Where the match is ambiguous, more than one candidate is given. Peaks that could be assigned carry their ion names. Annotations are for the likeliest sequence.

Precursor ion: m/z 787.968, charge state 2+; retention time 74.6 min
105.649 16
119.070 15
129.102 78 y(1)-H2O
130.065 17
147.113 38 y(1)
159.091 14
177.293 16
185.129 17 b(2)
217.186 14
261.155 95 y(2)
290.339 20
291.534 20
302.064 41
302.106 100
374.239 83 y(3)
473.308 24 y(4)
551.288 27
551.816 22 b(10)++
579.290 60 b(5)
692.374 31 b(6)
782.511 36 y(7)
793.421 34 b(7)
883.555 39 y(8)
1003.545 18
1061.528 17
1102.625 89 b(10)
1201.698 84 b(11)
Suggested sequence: ALEQHLTPIVVINK
Match confidence: 0.99
Could also be: n/a
Theoretical neutral mass: 1573.9192 Da; Bond coverage: 8 of 13; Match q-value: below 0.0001; Precursor neutral mass: 1573.921 Da

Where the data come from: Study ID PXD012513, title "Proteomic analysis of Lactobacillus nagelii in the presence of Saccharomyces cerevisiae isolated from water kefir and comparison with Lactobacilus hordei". Recorded for this sample: organism: Liquorilactobacillus hordei; strain: TMW 1.1822; material: whole culture cells; treatment: none (single culture); time: 10 hour; medium: water kefir medium. The protein sample was treated with trypsin for digestion. The instrument in this experiment was Q Exactive HF; ions were fragmented by HCD.